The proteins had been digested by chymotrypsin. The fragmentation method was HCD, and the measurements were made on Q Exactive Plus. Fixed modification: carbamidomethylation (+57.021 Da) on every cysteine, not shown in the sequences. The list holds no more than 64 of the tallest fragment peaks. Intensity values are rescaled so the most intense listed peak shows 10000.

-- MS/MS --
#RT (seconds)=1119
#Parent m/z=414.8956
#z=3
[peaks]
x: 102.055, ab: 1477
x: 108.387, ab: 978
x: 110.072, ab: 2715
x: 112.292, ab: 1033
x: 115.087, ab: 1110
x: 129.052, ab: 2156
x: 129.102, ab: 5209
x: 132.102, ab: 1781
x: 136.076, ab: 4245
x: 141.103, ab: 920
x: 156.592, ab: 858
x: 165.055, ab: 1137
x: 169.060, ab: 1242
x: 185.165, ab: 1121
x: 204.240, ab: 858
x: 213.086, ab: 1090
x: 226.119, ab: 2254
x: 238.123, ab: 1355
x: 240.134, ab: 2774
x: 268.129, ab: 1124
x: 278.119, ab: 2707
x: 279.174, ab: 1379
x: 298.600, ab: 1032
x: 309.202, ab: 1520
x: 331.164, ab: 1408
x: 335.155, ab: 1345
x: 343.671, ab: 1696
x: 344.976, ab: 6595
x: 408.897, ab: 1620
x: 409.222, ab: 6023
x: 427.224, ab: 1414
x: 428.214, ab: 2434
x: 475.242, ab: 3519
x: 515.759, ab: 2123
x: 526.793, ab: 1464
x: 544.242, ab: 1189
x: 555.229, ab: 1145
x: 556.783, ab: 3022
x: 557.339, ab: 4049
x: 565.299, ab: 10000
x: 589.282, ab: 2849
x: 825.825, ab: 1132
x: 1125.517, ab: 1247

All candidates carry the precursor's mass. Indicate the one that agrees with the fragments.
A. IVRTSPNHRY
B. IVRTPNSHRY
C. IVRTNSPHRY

Option A, IVRTSPNHRY. Match counts for b and y ions: 8 for A, 4 for B and 4 for C.

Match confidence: almost certain
Fragment matches:
110.07: imm. H
136.08: imm. Y
185.17: a2+
238.12: y3++
279.17: b5++
335.16: y5-NH3++
343.67: y5++
408.90: prec-H2O+++
409.22: prec-NH3+++
475.24: y3+
515.76: y8++
556.78: y9-NH3++
557.34: b5+
565.30: y9++
589.28: y4+